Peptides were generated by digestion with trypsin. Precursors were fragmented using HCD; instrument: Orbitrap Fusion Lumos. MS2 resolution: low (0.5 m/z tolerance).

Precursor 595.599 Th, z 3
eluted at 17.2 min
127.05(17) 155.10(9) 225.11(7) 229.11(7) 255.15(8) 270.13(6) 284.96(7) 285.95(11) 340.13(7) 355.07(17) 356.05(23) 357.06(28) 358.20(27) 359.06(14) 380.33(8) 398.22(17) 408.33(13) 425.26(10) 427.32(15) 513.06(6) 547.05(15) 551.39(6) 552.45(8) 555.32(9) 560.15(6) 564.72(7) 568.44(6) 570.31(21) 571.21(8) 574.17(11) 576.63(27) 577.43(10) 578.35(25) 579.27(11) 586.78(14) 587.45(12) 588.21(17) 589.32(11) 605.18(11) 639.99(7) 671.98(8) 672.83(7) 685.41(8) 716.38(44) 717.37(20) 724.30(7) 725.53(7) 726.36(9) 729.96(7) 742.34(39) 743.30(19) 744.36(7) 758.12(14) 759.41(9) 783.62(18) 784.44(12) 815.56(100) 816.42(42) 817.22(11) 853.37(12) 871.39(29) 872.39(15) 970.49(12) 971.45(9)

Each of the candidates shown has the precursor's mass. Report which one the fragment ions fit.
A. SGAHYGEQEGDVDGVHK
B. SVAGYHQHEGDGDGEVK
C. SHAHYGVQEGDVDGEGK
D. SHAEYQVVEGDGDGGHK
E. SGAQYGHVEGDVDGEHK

D fits best. Matched b and y ions stand at 3 for A, 2 for B, 2 for C, 15 for D and 3 for E.

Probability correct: 99%
Assigned peaks: 815.56 [b7] | 716.38 [b6] | 816.42 [b7 iso1] | 742.34 [y8] | 871.39 [y9] | 570.31 [y6] | 717.37 [b6 iso1] | 743.30 [y8 iso1] | 588.21 [b5] | 398.22 [y4] | 872.39 [y9 iso1] | 427.32 [y9-18^2] | 408.33 [b7^2] | 853.37 [y9-18] | 970.49 [y10] | 425.26 [b4] | 971.45 [y10 iso1] | 671.98 [y13-18^2] | 571.21 [y6 iso1] | 724.30 [y8-18] | 225.11 [b2]